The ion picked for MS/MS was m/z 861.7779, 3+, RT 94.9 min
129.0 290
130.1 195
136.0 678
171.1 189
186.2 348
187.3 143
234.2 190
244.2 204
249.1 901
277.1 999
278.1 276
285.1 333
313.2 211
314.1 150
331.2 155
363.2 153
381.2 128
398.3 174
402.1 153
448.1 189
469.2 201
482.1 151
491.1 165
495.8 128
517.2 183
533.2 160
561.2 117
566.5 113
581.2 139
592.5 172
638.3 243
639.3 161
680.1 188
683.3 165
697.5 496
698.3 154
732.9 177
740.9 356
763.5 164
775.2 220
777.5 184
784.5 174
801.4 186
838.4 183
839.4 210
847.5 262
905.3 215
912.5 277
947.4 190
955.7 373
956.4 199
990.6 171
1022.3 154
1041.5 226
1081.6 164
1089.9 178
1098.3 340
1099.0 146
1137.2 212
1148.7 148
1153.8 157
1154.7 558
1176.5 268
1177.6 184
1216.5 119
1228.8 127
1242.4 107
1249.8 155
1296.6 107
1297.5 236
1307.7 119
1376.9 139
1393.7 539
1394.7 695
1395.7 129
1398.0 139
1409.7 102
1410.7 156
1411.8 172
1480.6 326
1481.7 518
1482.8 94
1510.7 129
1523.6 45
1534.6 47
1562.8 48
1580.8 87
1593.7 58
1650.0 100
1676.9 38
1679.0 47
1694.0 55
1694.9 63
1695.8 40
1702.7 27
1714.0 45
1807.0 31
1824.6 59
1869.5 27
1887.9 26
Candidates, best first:
#1 LYIGNLSENVSPTDLESLFKESK [secure, 99%]
Mods: none
Theoretical neutral mass: 2582.3116 Da
Precursor error: +0.1 ppm
Explained intensity: 33%
Cleavages seen: 12 of 22
Peak annotations: 129.0: y1-H2O, 136.0: Y immonium, 234.2: y2, 249.1: a2, 277.1: b2, 363.2: y3, 491.1: y4, 533.2: a5, 561.2: b5, 638.3: y5, 697.5: y12++, 740.9: y13++, 838.4: y7, 847.5: y15++, 955.7: y17++, 1296.6: y11, 1393.7: y12, 1480.6: y13, 1562.8: y14-NH3, 1676.9: y15-NH3, 1694.0: y15, 1694.9: y15 iso1

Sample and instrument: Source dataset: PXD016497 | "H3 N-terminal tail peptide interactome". Species sampled: Xenopus laevis. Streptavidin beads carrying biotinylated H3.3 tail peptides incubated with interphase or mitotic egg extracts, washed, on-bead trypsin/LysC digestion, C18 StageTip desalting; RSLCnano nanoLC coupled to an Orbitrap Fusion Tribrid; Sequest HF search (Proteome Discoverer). Recorded for this sample: material: egg extract; extract: biotinylated H3.3 N-terminal tail peptide pull-down, streptavidin beads. For digestion, trypsin was used. Spectra were acquired by HCD fragmentation. Fragment m/z values are accurate only to about 0.5.